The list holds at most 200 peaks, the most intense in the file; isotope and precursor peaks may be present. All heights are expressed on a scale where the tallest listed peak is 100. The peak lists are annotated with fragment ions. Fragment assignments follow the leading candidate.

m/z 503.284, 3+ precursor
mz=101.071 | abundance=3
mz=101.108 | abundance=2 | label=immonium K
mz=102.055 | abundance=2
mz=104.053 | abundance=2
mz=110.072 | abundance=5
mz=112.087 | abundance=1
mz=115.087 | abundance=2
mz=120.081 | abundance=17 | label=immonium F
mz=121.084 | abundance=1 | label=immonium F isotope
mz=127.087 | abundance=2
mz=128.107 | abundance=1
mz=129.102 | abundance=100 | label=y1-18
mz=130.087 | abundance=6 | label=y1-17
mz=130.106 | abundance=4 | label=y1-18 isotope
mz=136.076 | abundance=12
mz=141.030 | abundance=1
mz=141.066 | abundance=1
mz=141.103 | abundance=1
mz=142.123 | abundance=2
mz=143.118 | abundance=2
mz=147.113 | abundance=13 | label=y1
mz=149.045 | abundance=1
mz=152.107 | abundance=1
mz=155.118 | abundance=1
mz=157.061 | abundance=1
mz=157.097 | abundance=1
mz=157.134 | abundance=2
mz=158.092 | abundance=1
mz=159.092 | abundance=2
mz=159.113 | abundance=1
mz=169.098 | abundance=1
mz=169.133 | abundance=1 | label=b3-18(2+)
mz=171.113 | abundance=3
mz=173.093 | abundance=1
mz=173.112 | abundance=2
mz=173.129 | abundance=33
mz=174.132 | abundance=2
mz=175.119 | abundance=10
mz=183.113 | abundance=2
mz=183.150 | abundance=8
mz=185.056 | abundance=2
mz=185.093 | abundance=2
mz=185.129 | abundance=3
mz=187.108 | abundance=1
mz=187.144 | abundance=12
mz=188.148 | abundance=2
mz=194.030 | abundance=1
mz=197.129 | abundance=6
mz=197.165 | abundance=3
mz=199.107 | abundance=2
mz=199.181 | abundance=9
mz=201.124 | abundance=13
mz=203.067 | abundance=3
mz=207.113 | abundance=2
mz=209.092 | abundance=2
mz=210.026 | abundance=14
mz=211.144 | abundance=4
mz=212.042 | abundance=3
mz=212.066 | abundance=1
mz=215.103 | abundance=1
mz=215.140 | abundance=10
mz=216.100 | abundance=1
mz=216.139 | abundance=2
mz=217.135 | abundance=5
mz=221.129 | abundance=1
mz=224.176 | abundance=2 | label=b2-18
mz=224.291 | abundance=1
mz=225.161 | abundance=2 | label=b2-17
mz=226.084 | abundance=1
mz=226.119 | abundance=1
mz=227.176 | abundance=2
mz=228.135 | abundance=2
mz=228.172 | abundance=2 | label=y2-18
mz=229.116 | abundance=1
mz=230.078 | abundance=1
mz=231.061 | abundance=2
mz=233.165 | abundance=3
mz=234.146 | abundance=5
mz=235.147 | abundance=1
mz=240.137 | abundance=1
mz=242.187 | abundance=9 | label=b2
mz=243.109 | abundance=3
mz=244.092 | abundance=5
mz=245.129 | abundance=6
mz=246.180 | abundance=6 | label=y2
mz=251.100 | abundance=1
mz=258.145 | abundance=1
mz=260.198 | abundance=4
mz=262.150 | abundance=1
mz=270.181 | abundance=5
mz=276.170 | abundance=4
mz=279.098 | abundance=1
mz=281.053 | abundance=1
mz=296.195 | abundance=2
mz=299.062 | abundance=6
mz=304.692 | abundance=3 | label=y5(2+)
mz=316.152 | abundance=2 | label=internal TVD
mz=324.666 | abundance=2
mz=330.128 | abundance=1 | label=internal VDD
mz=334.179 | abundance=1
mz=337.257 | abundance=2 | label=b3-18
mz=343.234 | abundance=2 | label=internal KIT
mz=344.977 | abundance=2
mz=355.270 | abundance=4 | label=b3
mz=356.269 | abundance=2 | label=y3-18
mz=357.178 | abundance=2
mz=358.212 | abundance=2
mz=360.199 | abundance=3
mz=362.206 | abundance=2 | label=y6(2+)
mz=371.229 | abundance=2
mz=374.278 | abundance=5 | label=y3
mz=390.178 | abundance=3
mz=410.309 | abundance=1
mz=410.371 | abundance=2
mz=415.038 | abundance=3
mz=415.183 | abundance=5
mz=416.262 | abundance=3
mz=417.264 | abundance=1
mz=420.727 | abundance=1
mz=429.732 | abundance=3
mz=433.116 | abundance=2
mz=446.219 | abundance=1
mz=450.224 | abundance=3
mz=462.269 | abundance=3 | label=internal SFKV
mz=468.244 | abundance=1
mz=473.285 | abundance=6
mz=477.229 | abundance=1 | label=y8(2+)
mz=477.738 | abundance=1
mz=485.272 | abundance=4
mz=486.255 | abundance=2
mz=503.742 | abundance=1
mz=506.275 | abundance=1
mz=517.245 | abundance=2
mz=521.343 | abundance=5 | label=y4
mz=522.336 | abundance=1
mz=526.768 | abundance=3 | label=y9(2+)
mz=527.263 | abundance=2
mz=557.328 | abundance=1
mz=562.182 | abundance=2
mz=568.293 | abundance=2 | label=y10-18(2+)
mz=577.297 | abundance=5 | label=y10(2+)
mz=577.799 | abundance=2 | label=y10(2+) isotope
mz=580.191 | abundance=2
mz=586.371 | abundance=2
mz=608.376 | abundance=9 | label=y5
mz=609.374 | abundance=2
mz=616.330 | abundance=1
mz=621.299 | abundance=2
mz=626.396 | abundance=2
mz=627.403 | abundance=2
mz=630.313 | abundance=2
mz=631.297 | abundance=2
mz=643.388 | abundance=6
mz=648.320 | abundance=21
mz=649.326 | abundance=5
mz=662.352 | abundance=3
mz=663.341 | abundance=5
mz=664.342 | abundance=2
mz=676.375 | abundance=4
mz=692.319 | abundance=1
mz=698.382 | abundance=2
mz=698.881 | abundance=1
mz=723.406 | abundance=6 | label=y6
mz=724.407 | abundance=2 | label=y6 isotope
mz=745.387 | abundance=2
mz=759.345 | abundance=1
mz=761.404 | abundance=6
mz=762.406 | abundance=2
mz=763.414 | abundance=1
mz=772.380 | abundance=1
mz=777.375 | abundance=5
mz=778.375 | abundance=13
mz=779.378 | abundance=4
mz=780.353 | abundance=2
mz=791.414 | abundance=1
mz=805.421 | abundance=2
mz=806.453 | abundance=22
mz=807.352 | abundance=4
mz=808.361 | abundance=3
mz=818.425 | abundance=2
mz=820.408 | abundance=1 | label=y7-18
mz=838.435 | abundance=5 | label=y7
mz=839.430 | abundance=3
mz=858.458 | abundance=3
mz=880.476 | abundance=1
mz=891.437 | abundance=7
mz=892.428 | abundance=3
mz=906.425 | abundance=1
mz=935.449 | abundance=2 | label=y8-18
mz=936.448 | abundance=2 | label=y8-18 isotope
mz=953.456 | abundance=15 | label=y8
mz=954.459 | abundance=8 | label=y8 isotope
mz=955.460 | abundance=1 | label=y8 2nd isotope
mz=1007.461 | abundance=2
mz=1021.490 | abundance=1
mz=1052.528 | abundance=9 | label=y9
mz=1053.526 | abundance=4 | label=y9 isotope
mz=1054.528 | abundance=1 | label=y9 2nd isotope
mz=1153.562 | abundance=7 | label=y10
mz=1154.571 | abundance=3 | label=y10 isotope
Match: IKITVDDDSFKVK - confident, 99%
Formula: C68H114N16O22
Calculated monoisotopic mass: 1506.8294 Da
Intensity explained: 36%
Protein match: Galectin (DPMN_086800, A0A9D4KT01)
Residues the ladder does not order: I1-K2
Another precursor seems to contribute: FPLPTTDSK, charge 2, m/z 503.27; its peaks: y2 234.146, b2 245.129, b3 358.212, y4 450.224, y6 648.320, y7 761.404, y8 858.458

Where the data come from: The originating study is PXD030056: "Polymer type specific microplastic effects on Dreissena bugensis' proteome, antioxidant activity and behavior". The sample analysed here came from Dreissena rostriformis bugensis. Recorded for this sample: material: digestive gland. For digestion, trypsin was used. Mass spectrometer: Q Exactive HF-X.